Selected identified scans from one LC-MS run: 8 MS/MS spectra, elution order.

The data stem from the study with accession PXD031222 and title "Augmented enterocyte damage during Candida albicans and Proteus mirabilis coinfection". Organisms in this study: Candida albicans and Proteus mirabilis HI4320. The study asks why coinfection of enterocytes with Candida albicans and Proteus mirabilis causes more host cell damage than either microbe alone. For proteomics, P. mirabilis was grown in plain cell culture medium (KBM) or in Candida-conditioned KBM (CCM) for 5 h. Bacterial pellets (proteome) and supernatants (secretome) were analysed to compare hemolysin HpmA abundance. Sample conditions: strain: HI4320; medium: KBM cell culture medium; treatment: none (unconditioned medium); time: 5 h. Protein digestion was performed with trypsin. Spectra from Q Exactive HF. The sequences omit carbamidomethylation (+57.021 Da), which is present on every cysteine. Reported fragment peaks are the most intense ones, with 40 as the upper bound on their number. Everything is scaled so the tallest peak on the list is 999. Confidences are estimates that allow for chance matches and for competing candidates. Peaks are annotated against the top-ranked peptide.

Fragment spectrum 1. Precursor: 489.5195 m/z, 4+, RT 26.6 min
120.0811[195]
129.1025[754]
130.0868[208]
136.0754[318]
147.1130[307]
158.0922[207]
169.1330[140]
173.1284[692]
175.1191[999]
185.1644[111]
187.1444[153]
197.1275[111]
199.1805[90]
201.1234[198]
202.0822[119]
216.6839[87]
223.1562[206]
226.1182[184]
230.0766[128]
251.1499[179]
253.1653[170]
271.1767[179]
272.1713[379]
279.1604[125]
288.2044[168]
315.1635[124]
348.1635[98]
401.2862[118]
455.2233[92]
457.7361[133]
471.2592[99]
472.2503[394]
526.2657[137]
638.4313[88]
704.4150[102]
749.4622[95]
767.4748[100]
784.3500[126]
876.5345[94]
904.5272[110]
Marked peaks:
  175.1191 y1
  173.1284 a2
  272.1713 y2
  158.0922 y1-NH3
  201.1234 b2
  526.2657 y8++
  457.7361 y7++
  784.3500 y6-NH3
  279.1604 y4++
  904.5272 b8
  767.4748 b7
  749.4622 b7-H2O
  876.5345 a8
What it could be:
#1 TVLRPVTHHLDEERPR [highly likely]
Formula: C84H139N29O25
Calculated monoisotopic mass: 1954.0497 Da
Matched intensity: 41%
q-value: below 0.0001

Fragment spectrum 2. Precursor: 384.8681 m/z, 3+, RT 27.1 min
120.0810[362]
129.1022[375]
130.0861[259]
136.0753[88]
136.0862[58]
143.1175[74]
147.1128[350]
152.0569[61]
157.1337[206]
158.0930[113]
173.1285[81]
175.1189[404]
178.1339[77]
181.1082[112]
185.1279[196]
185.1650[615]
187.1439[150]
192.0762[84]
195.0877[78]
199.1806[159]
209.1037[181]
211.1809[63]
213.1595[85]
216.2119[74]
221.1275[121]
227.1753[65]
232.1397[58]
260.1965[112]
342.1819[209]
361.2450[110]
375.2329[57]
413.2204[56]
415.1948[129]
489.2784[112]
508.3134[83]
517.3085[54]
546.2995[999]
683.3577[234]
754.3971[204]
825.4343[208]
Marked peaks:
  129.1022 y1-H2O
  120.0810 imm F
  147.1128 y1
  130.0861 y1-NH3
  415.1948 b4
  260.1965 y2
  361.2450 y3
  508.3134 y4
What it could be:
#1 KGNDETFTLK [almost certain]
Formula: C50H81N13O18
Calculated monoisotopic mass: 1151.5823 Da
Matched intensity: 25%
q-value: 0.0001
Likely also present: VIIAAHGNSLR (3+), giving y1 175.1189, b2 213.1595, y3 375.2329, y4 489.2784, y5 546.2995, y6 683.3577, y7 754.3971, y8 825.4343

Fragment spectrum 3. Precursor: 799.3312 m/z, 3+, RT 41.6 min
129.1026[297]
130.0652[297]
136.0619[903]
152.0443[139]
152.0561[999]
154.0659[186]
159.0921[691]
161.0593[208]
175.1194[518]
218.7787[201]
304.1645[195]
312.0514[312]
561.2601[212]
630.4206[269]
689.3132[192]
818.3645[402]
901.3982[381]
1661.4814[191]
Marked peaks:
  159.0921 imm W
  175.1194 y1
  818.3645 y6
  901.3982 y7-CH4SO
  561.2601 y4
  304.1645 y2
  689.3132 y5
What it could be:
#1 IGETHEGSATM[+15.9949]DWM[+15.9949]EQEQER [highly likely]
Formula: C96H146N28O40S2
Calculated monoisotopic mass: 2394.9693 Da
Matched intensity: 39%
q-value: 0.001

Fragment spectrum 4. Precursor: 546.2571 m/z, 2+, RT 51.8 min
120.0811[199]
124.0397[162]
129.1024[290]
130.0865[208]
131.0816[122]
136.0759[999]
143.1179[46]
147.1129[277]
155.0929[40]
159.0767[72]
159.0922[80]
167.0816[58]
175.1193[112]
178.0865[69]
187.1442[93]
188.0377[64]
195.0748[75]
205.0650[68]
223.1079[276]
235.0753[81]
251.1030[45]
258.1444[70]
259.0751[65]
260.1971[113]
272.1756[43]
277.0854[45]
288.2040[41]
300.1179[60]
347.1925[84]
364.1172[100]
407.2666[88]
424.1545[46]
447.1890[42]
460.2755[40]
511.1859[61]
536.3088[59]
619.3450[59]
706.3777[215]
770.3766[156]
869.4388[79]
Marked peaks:
  136.0759 imm Y
  129.1024 y1-H2O
  147.1129 y1
  223.1079 internal SY-CO
  706.3777 y6-CH4SO
  130.0865 y1-NH3
  120.0811 imm F
  770.3766 y6
  131.0816 a2
  260.1971 y2
  364.1172 internal SM[+15.9949]E
  407.2666 y3
  235.0753 internal SM[+15.9949]
  869.4388 y7-CH4SO
  159.0767 b2
  259.0751 internal M[+15.9949]E-H2O
  511.1859 internal SM[+15.9949]EF
  619.3450 y5-CH4SO
  536.3088 y4
  424.1545 internal M[+15.9949]EF
  277.0854 internal M[+15.9949]E
  251.1030 internal SY
What it could be:
#1 ASYSM[+15.9949]EFLK [almost certain]
Formula: C49H74N10O16S
Calculated monoisotopic mass: 1090.5005 Da
Matched intensity: 75%
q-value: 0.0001

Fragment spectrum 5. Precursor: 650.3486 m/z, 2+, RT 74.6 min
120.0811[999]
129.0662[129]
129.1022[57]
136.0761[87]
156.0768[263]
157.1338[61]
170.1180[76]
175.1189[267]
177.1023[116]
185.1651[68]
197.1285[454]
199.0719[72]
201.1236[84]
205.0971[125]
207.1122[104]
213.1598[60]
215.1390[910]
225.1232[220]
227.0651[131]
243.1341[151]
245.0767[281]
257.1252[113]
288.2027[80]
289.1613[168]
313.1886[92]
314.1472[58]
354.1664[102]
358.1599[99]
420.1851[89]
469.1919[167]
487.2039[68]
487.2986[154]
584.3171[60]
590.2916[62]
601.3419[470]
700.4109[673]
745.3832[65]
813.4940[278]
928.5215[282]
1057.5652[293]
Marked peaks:
  215.1390 a2
  700.4109 y6
  601.3419 y5
  1057.5652 y9
  928.5215 y8
  245.0767 internal ED
  813.4940 y7
  175.1189 y1
  225.1232 b2-H2O
  469.1919 b4-H2O
  487.2986 y4
  243.1341 b2
  227.0651 internal ED-H2O
  354.1664 b3-H2O
  358.1599 internal IED
  313.1886 internal AQI
  288.2027 y2
  185.1651 internal IV-CO
  487.2039 b4
  213.1598 internal IV
  584.3171 y5-NH3
  314.1472 internal NAQ
What it could be:
#1 EIEDIVNAQIR [almost certain]
Formula: C55H94N16O20
Calculated monoisotopic mass: 1298.6830 Da
Matched intensity: 61%
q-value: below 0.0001

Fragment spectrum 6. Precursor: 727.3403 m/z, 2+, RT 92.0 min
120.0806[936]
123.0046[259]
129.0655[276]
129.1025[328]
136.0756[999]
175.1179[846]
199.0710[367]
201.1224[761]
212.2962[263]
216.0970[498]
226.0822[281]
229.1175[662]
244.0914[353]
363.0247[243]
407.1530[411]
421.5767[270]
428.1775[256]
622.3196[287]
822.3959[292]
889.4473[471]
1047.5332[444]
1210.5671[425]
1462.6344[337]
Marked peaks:
  136.0756 imm Y
  120.0806 imm F
  175.1179 y1
  216.0970 a2
  889.4473 y7
  1047.5332 y9
  1210.5671 y10
  407.1530 b3
  244.0914 b2
  226.0822 b2-H2O
What it could be:
#1 NEYGTYFIGYAR [highly likely]
Formula: C68H92N16O20
Calculated monoisotopic mass: 1452.6674 Da
Matched intensity: 55%
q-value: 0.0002

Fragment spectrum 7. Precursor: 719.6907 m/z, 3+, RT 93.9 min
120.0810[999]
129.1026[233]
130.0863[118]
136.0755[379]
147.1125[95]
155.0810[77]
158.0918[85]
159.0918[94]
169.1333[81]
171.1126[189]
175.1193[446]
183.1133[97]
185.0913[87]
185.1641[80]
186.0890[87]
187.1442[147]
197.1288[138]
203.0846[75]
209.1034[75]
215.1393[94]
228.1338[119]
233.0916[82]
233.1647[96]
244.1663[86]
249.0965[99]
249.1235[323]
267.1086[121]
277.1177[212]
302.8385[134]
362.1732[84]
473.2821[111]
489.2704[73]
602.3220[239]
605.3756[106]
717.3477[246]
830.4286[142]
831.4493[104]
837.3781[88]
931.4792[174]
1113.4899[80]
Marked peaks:
  120.0810 imm F
  175.1193 y1
  249.1235 a2
  717.3477 y6
  602.3220 y5
  277.1177 b2
  931.4792 y8
  187.1442 internal LT-CO
  830.4286 y7
  197.1288 internal LT-H2O
  228.1338 internal LN
  473.2821 y4
  215.1393 internal LT
  158.0918 y1-NH3
  1113.4899 b10
  209.1034 internal AH
What it could be:
#1 FELNAHSQGELTLDENLAR [highly likely]
Formula: C92H145N27O33
Calculated monoisotopic mass: 2156.0498 Da
Matched intensity: 57%
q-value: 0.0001

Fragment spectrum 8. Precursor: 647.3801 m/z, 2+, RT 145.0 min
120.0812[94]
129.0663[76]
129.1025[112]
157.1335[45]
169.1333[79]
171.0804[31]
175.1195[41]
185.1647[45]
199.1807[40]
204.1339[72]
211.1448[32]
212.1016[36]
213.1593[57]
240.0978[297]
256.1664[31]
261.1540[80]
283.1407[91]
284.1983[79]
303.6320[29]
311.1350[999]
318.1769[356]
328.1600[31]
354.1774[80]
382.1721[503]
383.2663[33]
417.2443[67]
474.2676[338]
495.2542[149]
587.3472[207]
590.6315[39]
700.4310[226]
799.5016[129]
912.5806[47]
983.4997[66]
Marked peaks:
  311.1350 b3
  382.1721 b4
  318.1769 y4
  474.2676 y6
  240.0978 b2
  700.4310 y8
  587.3472 y7
  495.2542 b5
  799.5016 y9
  129.1025 y1-H2O
  283.1407 a3
  354.1774 a4
  261.1540 y3
  284.1983 internal ALV
  204.1339 y2
  417.2443 y5
  213.1593 internal LV
  912.5806 y10
  185.1647 internal LV-CO
  212.1016 a2
  383.2663 internal VIIG
  256.1664 internal AAL
What it could be:
#1 [-17.0265]-QQAALVIIGVGGGK [almost certain]
Formula: C58H100N16O17
Calculated monoisotopic mass: 1292.7452 Da
Matched intensity: 87%
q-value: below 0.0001